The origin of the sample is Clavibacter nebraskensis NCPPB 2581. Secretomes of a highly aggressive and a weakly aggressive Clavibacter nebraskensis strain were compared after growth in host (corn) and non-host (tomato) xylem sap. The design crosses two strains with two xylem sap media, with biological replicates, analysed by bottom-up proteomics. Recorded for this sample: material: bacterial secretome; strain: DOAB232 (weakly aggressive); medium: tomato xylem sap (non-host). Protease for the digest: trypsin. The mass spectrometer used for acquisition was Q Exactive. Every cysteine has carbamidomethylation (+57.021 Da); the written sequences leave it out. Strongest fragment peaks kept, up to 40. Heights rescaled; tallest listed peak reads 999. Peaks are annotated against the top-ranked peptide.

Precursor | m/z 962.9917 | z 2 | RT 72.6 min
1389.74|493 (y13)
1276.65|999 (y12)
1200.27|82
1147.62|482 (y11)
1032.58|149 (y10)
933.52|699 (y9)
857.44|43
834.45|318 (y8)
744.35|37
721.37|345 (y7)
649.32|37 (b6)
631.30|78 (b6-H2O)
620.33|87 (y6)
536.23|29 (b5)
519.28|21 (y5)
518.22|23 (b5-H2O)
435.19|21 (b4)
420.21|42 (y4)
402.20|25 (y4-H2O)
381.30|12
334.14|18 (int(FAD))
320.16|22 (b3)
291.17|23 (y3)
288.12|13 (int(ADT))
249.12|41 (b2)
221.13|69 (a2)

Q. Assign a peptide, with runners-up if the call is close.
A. TFADTLEDVVITTVESGK, 0.99

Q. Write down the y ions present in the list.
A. y3, y4, y5, y6, y7, y8, y9, y10, y11, y12 and y13.

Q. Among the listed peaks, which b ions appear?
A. b2, b3, b4, b5 and b6.

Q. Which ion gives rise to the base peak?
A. The peak at m/z 1276.65 belongs to y12, i.e. the last 12 residues (EDVVITTVESGK), charge 1+.

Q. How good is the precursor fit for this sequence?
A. The error is +0.6 ppm relative to the theoretical m/z of 962.9911.